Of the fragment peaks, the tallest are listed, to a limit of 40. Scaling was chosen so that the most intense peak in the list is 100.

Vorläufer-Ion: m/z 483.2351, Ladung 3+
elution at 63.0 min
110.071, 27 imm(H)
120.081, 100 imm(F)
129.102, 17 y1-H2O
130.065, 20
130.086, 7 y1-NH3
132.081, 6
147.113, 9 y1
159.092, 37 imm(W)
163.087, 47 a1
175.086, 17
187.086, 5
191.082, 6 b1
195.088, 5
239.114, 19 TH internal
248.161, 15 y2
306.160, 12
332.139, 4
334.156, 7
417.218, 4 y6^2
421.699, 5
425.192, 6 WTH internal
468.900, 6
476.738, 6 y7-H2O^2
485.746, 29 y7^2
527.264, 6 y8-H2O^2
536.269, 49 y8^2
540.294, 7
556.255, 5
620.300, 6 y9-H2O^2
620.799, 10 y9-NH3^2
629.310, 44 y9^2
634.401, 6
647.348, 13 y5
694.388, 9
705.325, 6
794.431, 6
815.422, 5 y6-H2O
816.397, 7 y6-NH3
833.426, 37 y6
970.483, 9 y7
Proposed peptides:
  [Carbamyl]-FWTHWNRETK	99%
Chemical formula: C67H90N20O17; Explained intensity: 81%; Cleavages seen: 7 of 9; Source protein: Splicing factor 3A subunit 2 (SF3A2, Q15428); Observed mass: 1446.683 Da

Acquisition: Taxonomy: Homo sapiens. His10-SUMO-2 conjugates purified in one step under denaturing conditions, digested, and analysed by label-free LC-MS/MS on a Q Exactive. Experimental condition: strain: U2OS; treatment: hydroxyurea; time: 2 h; extract: His10-SUMO-2 conjugate purification (denaturing). The digesting enzyme was trypsin. Tandem mass spectra were obtained by HCD.